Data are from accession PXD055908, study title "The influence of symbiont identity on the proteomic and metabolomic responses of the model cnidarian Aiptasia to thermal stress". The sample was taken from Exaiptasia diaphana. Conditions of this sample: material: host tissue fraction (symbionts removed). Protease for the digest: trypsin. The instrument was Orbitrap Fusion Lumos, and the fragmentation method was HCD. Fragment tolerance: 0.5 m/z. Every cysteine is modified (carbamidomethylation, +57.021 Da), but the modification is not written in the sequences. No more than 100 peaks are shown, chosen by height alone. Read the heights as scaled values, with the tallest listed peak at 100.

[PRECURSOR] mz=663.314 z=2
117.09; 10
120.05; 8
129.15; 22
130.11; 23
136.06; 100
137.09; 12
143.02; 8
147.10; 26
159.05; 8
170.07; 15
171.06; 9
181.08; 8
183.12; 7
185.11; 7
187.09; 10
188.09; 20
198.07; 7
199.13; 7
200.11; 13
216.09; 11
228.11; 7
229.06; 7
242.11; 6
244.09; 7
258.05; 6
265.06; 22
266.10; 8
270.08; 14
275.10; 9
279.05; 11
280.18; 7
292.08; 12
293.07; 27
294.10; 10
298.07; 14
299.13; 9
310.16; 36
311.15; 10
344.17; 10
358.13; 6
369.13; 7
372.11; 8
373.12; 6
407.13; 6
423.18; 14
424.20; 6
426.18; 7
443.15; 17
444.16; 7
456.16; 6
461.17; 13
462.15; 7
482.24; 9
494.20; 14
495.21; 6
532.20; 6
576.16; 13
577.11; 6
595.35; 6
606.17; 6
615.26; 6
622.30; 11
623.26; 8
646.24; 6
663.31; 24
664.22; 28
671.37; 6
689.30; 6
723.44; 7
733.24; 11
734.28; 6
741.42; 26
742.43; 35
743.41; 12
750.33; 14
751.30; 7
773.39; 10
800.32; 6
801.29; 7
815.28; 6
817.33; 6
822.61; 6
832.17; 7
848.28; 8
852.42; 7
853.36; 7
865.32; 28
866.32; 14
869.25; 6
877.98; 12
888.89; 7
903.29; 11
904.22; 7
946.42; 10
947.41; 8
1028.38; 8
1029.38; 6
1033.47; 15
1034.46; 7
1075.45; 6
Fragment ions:
147.10 y1 +K
310.16 y2 +Y
423.18 y3 +I
494.20 y4 +A
622.30 y5 +Q
750.33 y6 +Q
865.32 y7 +D
1028.38 y8 +Y
298.07 b2 +[-17.0265]-QW
461.17 b3 +Y
576.16 b4 +D
903.29 b7 +QQA
129.15 y1-H2O
292.08 y2-H2O
293.07 y2-NH3
848.28 y7-NH3
443.15 b3-H2O
815.28 b6-NH3
270.08 a2
136.06 immonium Y
159.05 immonium W
495.21 y4 iso1
577.11 b4 iso1
751.30 y6 iso1
866.32 y7 iso1
904.22 b7 iso1
1029.38 y8 iso1
Top hit: [-17.0265]-QWYDQQAIYK
Probability correct: 99%
Lower-ranked matches: none in contention
PTMs: cyclisation to pyroglutamate on the N-terminus
Molecular formula: C63H84N14O18
Calculated monoisotopic mass: 1324.6088 Da
Share of listed intensity explained: 40%
Cleavages seen: 8 of 9
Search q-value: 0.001
Stretches of unproven order: Q1-W2